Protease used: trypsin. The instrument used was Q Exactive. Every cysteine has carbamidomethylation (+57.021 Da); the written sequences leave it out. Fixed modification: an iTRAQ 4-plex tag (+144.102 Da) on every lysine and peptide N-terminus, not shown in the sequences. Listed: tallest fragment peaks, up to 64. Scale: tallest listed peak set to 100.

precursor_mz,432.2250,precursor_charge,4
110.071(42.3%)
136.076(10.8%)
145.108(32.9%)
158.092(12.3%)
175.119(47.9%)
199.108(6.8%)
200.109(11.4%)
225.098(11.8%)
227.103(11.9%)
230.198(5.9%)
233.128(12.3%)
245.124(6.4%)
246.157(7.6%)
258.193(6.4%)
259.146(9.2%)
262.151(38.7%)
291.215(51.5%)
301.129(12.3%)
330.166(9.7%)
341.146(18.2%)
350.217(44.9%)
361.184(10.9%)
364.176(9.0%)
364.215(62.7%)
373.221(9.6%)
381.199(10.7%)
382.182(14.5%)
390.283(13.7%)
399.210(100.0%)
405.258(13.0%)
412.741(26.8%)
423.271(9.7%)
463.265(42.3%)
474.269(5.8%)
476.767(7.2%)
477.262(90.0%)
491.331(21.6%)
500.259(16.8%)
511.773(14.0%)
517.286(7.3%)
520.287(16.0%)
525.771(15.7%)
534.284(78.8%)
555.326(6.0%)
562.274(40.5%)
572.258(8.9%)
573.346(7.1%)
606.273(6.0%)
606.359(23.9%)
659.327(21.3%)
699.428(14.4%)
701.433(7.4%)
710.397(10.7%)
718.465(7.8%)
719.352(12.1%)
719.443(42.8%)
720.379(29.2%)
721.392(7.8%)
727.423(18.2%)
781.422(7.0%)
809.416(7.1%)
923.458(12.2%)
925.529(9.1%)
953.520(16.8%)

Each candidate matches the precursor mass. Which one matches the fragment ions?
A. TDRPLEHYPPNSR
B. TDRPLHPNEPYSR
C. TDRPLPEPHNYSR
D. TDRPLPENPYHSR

Option D. Number of matched b and y ions: 8 for A, 8 for B, 11 for C and 17 for D.

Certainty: firm
Annotation:
399.21 y3
477.26 b7^2
534.28 b8^2
364.22 b5^2
175.12 y1
110.07 H immonium
562.27 y4
262.15 y2
145.11 tag ion
412.74 b6^2
659.33 y5
341.15 internal PEN
727.42 b5
953.52 b7
500.26 b3-17
525.77 b8-17^2
382.18 y3-17
699.43 a5
301.13 internal YH
158.09 y1-17
227.10 internal PE
225.10 internal HS
200.11 y3^2
361.18 b2
136.08 Y immonium
710.40 b5-17
381.20 y3-18
330.17 y5^2
259.15 b3^2
925.53 a7
246.16 b1
517.29 b3
199.11 internal PE-28
245.12 y2-17